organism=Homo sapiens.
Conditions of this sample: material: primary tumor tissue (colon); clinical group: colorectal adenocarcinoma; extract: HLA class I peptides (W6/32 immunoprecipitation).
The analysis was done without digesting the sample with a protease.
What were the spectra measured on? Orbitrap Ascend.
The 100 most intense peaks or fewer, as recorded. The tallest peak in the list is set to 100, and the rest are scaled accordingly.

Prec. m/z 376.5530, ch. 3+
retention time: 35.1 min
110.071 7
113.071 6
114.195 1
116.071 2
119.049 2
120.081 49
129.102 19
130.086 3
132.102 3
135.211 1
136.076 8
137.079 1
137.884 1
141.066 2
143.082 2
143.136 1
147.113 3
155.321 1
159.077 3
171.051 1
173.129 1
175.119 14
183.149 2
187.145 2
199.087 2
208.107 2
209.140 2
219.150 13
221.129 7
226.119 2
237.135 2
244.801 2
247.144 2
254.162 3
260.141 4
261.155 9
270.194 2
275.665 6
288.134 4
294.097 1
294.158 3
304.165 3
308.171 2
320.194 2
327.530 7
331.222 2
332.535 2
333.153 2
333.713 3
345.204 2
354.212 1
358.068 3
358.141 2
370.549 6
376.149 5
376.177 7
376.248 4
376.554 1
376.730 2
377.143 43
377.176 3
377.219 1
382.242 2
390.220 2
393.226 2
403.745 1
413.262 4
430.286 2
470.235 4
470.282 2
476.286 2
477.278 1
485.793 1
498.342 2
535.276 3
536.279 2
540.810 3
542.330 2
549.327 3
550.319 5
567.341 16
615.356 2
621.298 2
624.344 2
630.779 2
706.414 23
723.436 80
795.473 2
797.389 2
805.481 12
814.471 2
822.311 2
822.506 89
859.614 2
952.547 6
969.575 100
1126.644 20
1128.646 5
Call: GTFVGVHVRR - 99%
Modifications: none
Precursor mass error: +1.1 ppm
Bonds covered: 8 of 9
Protein match: Galactoside alpha-(1,2)-fucosyltransferase 2 (FUT2, Q10981)
Organism: Homo sapiens
Precursor neutral mass: 1126.637 Da
Assignments: y1 (175.119), y2 (331.222), y3 (430.286), y4 (567.341), y5^2 (333.713), y6 (723.436), y7 (822.506), y8 (969.575), b2 (159.077), b9^2 (477.278), y3-NH3 (413.262), y4-NH3 (550.319), y4-NH3^2 (275.665), y6-NH3 (706.414), y7-NH3 (805.481), y8-NH3 (952.547), b2-H2O (141.066), b3-H2O (288.134), b8-H2O^2 (390.220), prec-H2O^3 (370.549), prec^3 (376.554), int(VH-CO) (209.140), int(FV-CO) (219.150), int(VH) (237.135), int(FV) (247.144), int(GVH) (294.158), int(FVG) (304.165), int(VGVH) (393.226), immonium H (110.071), immonium F (120.081)